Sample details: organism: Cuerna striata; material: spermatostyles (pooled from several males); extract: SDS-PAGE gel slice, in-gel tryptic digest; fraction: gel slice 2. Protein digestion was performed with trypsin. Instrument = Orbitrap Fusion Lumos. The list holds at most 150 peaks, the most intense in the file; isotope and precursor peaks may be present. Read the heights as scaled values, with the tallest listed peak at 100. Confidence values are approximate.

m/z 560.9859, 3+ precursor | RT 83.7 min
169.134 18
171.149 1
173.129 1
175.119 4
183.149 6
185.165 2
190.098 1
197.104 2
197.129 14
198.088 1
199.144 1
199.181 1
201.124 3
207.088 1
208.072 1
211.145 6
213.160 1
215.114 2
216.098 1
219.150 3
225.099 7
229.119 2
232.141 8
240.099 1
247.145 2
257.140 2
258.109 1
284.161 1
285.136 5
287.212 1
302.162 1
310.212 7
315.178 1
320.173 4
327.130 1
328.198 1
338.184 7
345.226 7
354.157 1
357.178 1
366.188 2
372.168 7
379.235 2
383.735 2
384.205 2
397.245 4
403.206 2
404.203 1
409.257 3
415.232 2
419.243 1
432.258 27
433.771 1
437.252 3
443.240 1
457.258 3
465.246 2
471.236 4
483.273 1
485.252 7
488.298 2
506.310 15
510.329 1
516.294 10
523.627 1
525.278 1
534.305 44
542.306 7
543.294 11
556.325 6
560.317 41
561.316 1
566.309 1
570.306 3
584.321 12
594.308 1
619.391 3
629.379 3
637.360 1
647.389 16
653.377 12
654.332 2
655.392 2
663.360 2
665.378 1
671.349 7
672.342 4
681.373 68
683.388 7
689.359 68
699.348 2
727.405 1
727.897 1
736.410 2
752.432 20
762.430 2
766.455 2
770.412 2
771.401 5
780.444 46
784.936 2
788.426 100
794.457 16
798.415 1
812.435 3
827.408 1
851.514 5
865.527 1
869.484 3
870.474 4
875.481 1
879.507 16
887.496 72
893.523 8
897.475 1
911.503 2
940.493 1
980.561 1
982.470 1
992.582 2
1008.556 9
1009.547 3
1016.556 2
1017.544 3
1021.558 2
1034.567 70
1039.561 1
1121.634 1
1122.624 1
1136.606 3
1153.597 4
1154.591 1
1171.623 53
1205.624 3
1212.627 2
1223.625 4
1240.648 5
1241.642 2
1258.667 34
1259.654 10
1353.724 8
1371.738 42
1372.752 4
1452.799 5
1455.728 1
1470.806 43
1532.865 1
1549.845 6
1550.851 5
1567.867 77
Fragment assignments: int(PV-CO) 169.134, int(VV-CO) 171.149, int(LS-CO) 173.129, y1 175.119, a2 183.149, int(VL-CO) 185.165, int(SH-CO) 197.104, int(PV) 197.129, int(QS-H2O) 198.088, int(VV) 199.144, int(LS) 201.124, int(SH-H2O) 207.088, b2 211.145, int(VL) 213.160, y2-NH3 215.114, int(QS) 216.098, int(FV-CO) 219.150, int(SH) 225.099, int(VE) 229.119, y2 232.141, int(EQ-H2O) 240.099, int(FV) 247.145, int(HF-CO) 257.140, int(EQ) 258.109, int(HF) 285.136, b3 310.212, int(LSH-H2O) 320.173, y3-NH3 328.198, int(LSH) 338.184, y3 345.226, int(SHF-H2O) 354.157, int(VEQ) 357.178, int(SHF) 372.168, int(HFV) 384.205, int(PVLS) 397.245, y4-NH3 415.232, y4 432.258, int(VLSH) 437.252, int(SHFV) 471.236, int(HFVV) 483.273, int(LSHF) 485.252, b5 510.329, int(PVLSH) 534.305, y5-H2O 542.306, y5-NH3 543.294, a6 619.391, b6-H2O 629.379, b6 647.389, y6-H2O 671.349, y6-NH3 672.342, int(PVLSHF) 681.373, y6 689.359, y13-NH3(2+) 727.405, y7-H2O 770.412, y7-NH3 771.401, y7 788.426, b7 794.457, a8 865.527, y8-H2O 869.484, y8-NH3 870.474, y8 887.496, b8 893.523, b9 992.582, y9-H2O 1016.556, y9-NH3 1017.544, y9 1034.567, b10 1121.634, y10 1171.623, y11-H2O 1240.648, y11-H2O+i 1241.642, y11 1258.667, y12-H2O 1353.724, y12 1371.738, y12+i 1372.752, y13-H2O 1452.799, y13 1470.806, y14-H2O 1549.845, y14-H2O+i 1550.851, y14 1567.867
Suggested sequence: IPVLSHFVVEQSLGR
Match confidence: confident, 99%
Calculated monoisotopic mass: 1679.9359 Da
Precursor mass error: -0.0 ppm
Intensity explained: 77%
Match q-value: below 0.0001
Observed mass: 1679.936 Da
Order taken from the database: none